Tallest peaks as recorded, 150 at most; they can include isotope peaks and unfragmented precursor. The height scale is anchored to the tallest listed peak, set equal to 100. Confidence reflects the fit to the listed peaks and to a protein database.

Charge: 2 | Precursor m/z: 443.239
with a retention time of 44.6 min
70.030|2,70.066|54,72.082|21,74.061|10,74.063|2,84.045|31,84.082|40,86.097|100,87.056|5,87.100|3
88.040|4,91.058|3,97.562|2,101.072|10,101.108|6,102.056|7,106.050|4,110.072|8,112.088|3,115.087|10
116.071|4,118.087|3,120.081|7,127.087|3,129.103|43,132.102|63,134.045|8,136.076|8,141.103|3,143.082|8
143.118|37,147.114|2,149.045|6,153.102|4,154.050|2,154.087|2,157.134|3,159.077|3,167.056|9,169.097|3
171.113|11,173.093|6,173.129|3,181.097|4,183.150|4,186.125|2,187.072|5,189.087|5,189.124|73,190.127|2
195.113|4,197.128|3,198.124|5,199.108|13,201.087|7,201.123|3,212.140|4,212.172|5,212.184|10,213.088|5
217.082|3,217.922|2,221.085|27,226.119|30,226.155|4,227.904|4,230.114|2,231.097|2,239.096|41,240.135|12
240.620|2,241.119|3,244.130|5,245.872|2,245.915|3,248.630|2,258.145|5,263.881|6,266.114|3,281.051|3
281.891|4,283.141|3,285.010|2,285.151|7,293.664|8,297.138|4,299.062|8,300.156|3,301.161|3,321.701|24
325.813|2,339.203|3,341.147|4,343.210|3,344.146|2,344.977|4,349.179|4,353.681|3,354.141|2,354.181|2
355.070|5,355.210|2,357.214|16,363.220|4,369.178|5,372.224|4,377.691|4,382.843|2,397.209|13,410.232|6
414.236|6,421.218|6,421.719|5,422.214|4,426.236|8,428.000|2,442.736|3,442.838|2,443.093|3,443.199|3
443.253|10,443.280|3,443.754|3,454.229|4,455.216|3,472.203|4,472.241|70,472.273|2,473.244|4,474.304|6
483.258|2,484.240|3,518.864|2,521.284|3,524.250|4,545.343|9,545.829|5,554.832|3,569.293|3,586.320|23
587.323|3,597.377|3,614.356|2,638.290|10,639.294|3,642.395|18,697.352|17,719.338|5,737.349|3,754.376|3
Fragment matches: 132.102 [y_1], 189.124 [y_2], 414.236 [y_4], 258.145 [b_2], 357.214 [b_3], 472.241 [b_4], 569.293 [b_5], 285.151 [b_5(2+)], 697.352 [b_6], 349.179 [b_6(2+)], 754.376 [b_7], 377.691 [b_7(2+)], 171.113 [y_2-H2O], 300.156 [y_3-NH3], 397.209 [y_4-NH3], 240.135 [b_2-H2O], 241.119 [b_2-NH3], 339.203 [b_3-H2O], 454.229 [b_4-H2O], 455.216 [b_4-NH3], 737.349 [b_7-NH3], 369.178 [b_7-NH3(2+)], 101.108 [a_1], 198.124 [int. PQ-CO], 213.088 [int. DP], 226.119 [int. PQ], 283.141 [int. PQG], 341.147 [int. DPQ], 344.146 [int. EVD], 70.066 [immonium P], 72.082 [immonium V], 84.045 [immonium E-H2O], 84.082 [immonium K-NH3], 86.097 [immonium L/I], 88.040 [immonium D], 101.072 [immonium Q], 102.056 [immonium E], 87.100 [immonium L/I 13C], 190.127 [y_2 13C], 473.244 [b_4 13C]
Proposed sequence: KEVDPQGL (prob. 98%)
Mods: none | Calculated mass: 884.4603 Da | Intensity explained: 50% | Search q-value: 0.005 | Neutral mass: 884.463 Da | Order taken from the database: K1-E2

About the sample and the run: The sample comes from Homo sapiens. Experimental condition: strain: HAP1; material: cultured cells; extract: HLA class I immunopeptides (W6/32 immunoprecipitation). The peptides went into the measurement without being digested by a protease. Mass spectrometer Q Exactive HF, fragmentation HCD.